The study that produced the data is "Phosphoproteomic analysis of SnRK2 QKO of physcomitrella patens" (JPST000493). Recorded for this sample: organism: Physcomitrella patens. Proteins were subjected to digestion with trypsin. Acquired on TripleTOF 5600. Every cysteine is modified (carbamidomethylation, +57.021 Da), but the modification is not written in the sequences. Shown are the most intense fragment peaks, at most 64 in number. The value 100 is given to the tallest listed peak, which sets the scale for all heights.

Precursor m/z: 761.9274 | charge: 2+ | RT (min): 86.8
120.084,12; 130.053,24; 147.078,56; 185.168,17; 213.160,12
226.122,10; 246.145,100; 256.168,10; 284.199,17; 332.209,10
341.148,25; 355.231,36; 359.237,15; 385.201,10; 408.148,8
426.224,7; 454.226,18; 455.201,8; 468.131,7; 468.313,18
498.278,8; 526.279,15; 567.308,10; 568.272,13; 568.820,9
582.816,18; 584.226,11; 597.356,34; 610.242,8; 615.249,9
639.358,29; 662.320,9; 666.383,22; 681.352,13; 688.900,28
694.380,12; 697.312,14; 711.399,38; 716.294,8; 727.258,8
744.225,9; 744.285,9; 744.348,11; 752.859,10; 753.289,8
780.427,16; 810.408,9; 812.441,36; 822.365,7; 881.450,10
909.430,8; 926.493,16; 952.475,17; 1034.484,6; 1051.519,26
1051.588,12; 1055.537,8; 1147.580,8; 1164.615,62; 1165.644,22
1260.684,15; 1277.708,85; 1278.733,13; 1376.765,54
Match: VIAAIENPQDIIVQ [0.99]
Formula: C68H115N17O22
Precursor error: -0.0 ppm
Matched intensity: 56%
Neutral mass: 1521.840 Da
Identified fragments:
ion	m/z
y1	147.078
a2	185.168
b2	213.160
y2	246.145
b3	284.199
b4	355.231
int IENP	454.226
b5	468.313
int PQDII	567.308
b6	597.356
int PQDIIV	666.383
b7-NH3	694.380
b7	711.399
y7	812.441
y8	926.493
y9	1055.537
b11-NH3	1147.580
b11	1164.615
b12-NH3	1260.684
b12	1277.708
b13	1376.765